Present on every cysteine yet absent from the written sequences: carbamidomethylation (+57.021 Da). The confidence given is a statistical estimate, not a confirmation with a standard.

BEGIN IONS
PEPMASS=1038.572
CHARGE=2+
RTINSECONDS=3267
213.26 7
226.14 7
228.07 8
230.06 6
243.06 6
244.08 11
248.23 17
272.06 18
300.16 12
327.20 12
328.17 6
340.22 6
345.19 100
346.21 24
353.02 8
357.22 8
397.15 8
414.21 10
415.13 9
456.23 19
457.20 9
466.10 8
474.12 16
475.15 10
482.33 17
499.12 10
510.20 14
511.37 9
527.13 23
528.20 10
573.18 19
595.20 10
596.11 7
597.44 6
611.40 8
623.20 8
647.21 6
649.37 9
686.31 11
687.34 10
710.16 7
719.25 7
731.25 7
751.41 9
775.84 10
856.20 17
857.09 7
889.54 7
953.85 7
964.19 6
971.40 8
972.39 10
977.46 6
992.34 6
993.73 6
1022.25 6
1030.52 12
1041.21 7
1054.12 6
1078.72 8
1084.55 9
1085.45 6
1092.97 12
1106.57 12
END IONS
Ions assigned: y2-H2O (230.06); y2 (248.23); a3 (272.06); b3 (300.16); y3-H2O (327.20); y3 (345.19); b4-NH3 (397.15); b4 (414.21); y4-H2O (456.23); y4 (474.12); a5 (499.12); b5-NH3 (510.20); b5 (527.13); b5 M+1 (528.20); y5 (573.18); y11 2+ (611.40); b6-NH3 (623.20); y6 (686.31); y8 (856.20); y8 M+1 (857.09); y9 (971.40); b9 (992.34); y10 (1084.55); y10 M+1 (1085.45)
Call: GLENLLSQHIDGLIVEPTK (confident, 99%)
Mods: none
Explained intensity: 52%
Backbone bonds with an ion: 12 of 18
From protein: Arabinose metabolism transcriptional repressor (araR, P96711)
Taxon: Bacillus subtilis
Measured neutral mass: 2075.129 Da
Order not shown by the fragments: G1-E3, L6-Q8, G12-L13, T18-K19

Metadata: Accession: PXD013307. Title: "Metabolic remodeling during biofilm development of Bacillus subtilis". The sample material stems from Bacillus subtilis subsp. subtilis NCIB 3610 = ATCC 6051 = DSM 10. Recorded for this sample: strain: NCIB 3610; material: pellicle biofilm cells; time: 28 h. The peptides come from proteins digested with trypsin. The peptide ions were fragmented by HCD. Fragment m/z values are accurate only to about 0.5.